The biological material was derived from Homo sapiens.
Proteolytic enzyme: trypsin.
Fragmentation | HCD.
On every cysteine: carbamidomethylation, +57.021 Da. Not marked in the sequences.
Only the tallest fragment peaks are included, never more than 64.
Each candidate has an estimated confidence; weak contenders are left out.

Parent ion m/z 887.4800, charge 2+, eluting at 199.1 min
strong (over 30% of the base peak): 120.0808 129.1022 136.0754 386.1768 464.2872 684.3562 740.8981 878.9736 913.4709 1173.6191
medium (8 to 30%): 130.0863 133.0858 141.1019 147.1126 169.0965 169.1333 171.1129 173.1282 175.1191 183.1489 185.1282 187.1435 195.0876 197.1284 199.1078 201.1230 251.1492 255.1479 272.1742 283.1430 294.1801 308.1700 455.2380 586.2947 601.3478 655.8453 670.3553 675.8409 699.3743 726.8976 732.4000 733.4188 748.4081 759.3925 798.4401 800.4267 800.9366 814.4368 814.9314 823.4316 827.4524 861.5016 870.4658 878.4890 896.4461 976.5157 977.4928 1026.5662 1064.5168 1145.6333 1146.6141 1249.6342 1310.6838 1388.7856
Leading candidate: RNDSIIVDIFHGLFK (secure)
Theoretical neutral mass: 1772.9574 Da
Precursor mass error: -6.7 ppm
Matched intensity: 75%
Cleavages seen: 11 of 14
Protein: Ubiquitin carboxyl-terminal hydrolase 15 (USP15, Q9Y4E8)
Taxon: Homo sapiens
Measured neutral mass: 1772.945 Da
Order taken from the database: R1-D3, S4-I5
What each peak is: [(120.0808, "immonium F"), (129.1022, "y1-H2O"), (130.0863, "y1-NH3"), (147.1126, "y1"), (171.1129, "int. GL"), (173.1282, "int. SI-CO"), (195.0876, "int. HG"), (201.1230, "int. SI"), (294.1801, "y2"), (308.1700, "int. HGL"), (386.1768, "b3"), (455.2380, "int. IFHG"), (464.2872, "y4"), (586.2947, "b5"), (601.3478, "y5"), (655.8453, "b11++"), (675.8409, "b12-NH3++"), (684.3562, "b12++"), (699.3743, "b6"), (732.4000, "b13-NH3++"), (740.8981, "b13++"), (748.4081, "y6"), (798.4401, "b7"), (800.4267, "y14-H2O++"), (800.9366, "y14-NH3++"), (814.4368, "b14++"), (814.9314, "b14++ 13C"), (861.5016, "y7"), (878.4890, "prec-H2O++"), (878.9736, "prec-NH3++"), (896.4461, "b8-NH3"), (913.4709, "b8"), (976.5157, "y8"), (1026.5662, "b9"), (1145.6333, "a10"), (1173.6191, "b10"), (1310.6838, "b11"), (1388.7856, "y12")]